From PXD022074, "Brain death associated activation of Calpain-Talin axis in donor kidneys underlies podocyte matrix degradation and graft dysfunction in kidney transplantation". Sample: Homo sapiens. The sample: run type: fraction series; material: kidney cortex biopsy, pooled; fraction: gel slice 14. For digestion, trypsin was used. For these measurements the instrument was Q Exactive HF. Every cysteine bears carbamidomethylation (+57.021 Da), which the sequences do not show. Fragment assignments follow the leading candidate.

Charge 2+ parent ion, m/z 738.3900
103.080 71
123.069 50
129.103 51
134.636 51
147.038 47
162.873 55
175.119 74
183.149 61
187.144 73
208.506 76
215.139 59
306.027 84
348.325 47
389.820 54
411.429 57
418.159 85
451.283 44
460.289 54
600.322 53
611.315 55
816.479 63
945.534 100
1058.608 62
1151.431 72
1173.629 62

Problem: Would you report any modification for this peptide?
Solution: No.

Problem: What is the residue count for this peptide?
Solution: Residue count: 13.

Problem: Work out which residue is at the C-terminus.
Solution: Arginine [R].

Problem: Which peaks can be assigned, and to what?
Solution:
y1 175.119
b4 418.159
y4 460.289
y7 816.479
y8 945.534
y9 1058.608
y10 1173.629

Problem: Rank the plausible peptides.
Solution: SSQDLEEKVAITR
Match probability: 0.99
Next best: none

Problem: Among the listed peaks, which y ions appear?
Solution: y1, y4, y7, y8, y9 and y10.

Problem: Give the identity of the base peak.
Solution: At m/z 945.534 the ion is y8, which denotes the last 8 residues (EEKVAITR), charge 1+.

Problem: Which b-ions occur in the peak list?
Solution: b4.

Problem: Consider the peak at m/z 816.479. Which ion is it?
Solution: m/z 816.479 corresponds to y7, i.e. the last 7 residues (EKVAITR), charge 1+.